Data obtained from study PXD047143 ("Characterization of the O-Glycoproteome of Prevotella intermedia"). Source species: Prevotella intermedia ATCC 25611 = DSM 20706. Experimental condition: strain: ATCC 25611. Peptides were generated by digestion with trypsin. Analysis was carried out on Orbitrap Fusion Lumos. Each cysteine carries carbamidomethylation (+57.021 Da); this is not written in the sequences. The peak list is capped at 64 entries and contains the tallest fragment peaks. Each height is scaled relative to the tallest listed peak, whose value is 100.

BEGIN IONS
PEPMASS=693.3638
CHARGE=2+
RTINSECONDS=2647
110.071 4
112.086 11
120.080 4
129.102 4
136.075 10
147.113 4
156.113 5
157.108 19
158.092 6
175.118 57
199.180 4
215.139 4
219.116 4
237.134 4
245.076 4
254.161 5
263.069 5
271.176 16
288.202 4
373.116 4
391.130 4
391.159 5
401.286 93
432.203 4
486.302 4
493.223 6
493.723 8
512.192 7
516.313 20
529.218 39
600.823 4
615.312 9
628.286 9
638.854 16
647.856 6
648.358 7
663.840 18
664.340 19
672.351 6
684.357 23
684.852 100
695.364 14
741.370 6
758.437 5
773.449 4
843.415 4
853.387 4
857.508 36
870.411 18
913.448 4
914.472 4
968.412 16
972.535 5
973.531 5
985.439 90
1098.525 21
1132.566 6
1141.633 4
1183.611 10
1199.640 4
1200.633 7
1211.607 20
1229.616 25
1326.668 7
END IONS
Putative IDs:
1) RPCDVIEDILR [almost certain, 99%]
Modifications: only the fixed ones
Chemical formula: C58H100N18O19S
Error: -0.2 ppm
Bond coverage: 10 of 10
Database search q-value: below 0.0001
Protein match: Phenylalanine--tRNA ligase beta subunit (pheT, A0A2A6EHW7)
Protein positions: 470-480
Measured neutral mass: 1384.713 Da
Order taken from the database: none
Fragment annotation:
immonium R-NH3: 112.086
y1-H2O: 157.108
y1-NH3: 158.092
y1: 175.118
b2-NH3: 237.134
int. ED: 245.076
b2: 254.161
y2-NH3: 271.176
y2: 288.202
int. PCD: 373.116
y3: 401.286
b8^2: 493.223
b8^2 M+1: 493.723
b4-NH3: 512.192
y4: 516.313
b4: 529.218
y10^2: 615.312
b5: 628.286
precursor-H2O^2: 684.357
precursor-NH3^2: 684.852
b6: 741.370
y6: 758.437
b7-NH3: 853.387
y7: 857.508
b7: 870.411
b8-NH3: 968.412
y8: 972.535
y8 M+1: 973.531
b8: 985.439
b9: 1098.525
y9: 1132.566
a10: 1183.611
b10: 1211.607
y10: 1229.616